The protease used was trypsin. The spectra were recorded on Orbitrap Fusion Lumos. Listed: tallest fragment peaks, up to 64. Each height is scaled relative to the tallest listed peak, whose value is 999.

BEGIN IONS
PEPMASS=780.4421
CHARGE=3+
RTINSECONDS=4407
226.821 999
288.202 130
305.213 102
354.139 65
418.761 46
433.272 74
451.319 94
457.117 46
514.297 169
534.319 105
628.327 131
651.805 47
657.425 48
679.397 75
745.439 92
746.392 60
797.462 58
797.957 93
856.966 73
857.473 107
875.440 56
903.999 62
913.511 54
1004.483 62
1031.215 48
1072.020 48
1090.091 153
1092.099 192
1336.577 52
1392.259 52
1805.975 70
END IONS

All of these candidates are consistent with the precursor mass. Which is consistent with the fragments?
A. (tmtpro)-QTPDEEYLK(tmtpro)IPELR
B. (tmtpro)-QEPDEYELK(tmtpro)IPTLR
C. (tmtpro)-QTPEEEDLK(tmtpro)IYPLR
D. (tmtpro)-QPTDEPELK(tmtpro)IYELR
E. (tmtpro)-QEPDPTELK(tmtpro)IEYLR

A.

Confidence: confident, 99%
What each peak is:
mz,ion
514.297,y4
288.202,y2
857.473,b9(2+) iso1
534.319,b2
305.213,tag ion
797.957,y10(2+) iso1
433.272,b1
856.966,b9(2+)
1004.483,b6
746.392,b4
797.462,y10(2+)
875.440,b5
913.511,b10(2+)